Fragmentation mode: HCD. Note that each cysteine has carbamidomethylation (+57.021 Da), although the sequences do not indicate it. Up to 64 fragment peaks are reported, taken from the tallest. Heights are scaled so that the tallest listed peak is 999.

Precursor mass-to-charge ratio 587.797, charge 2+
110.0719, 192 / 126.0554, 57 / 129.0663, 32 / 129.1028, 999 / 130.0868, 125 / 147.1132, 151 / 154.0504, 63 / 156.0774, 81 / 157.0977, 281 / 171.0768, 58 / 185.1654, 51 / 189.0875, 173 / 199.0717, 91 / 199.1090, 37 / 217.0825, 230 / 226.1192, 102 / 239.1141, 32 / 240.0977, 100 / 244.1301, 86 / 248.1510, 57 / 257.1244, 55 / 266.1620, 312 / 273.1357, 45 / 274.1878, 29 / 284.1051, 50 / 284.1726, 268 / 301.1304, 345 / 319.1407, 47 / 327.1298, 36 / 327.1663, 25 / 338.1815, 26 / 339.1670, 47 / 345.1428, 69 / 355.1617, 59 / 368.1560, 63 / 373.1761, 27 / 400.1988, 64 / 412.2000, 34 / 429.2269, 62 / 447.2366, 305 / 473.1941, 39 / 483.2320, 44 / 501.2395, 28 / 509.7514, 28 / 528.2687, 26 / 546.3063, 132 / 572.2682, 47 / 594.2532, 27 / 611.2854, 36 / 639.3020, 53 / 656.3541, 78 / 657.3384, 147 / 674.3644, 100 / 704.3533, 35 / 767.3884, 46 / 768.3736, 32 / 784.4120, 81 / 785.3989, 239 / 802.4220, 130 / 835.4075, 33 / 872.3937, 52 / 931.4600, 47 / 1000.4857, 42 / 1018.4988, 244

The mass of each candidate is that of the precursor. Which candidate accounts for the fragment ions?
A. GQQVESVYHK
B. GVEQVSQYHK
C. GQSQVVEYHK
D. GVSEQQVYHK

The answer is D. b and y ions that find a matching peak: 4 for A, 6 for B, 4 for C and 12 for D.

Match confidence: high, 99%
Interpreted peaks: a(2) 129.1028, internal YH 301.1304, y(2)-H2O 266.1620, y(3) 447.2366, b(2) 157.0977, y(2) 284.1726, y(8) 1018.4988, y(6)-NH3 785.3989, internal SE 217.0825, imm. H 110.0719, internal SE-CO 189.0875, y(1) 147.1132, y(5)-NH3 657.3384, y(4) 546.3063, y(6) 802.4220, y(1)-NH3 130.0868, b(3)-H2O 226.1192, y(5) 674.3644, internal SE-H2O 199.0717, b(3) 244.1301, internal SEQ 345.1428, internal VYH 400.1988, y(3)-H2O 429.2269, b(4)-H2O 355.1617, internal QQ 257.1244, y(7) 931.4600, internal YH-CO 273.1357, y(8)-H2O 1000.4857, b(6)-H2O 611.2854, internal SEQ-H2O 327.1298, y(8)++ 509.7514, b(4) 373.1761